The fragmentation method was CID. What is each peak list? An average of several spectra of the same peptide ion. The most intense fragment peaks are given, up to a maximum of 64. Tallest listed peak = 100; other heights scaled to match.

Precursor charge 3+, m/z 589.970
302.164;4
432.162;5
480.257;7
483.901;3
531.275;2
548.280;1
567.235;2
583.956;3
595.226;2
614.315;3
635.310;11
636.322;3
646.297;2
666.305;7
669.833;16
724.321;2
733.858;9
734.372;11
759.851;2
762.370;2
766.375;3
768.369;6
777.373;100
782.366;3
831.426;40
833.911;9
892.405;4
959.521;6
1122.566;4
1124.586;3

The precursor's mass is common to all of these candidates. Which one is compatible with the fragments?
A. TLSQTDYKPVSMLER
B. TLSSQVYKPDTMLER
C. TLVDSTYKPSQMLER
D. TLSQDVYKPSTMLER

A
Looking at matched b and y ions, we get 14 for A, 5 for B, 3 for C and 7 for D.

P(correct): 99%
Labelled peaks:
- b3, 302.164
- internal SQTD, 432.162
- y8²⁺, 480.257
- b5, 531.275
- y4, 548.280
- p-H2O³⁺, 583.956
- y5, 635.310
- y5+i, 636.322
- b6, 646.297
- y11²⁺, 669.833
- y12²⁺, 733.858
- y6, 734.372
- y13-H2O²⁺, 768.369
- y13²⁺, 777.373
- y7, 831.426
- y14²⁺, 833.911
- y8, 959.521
- y9, 1122.566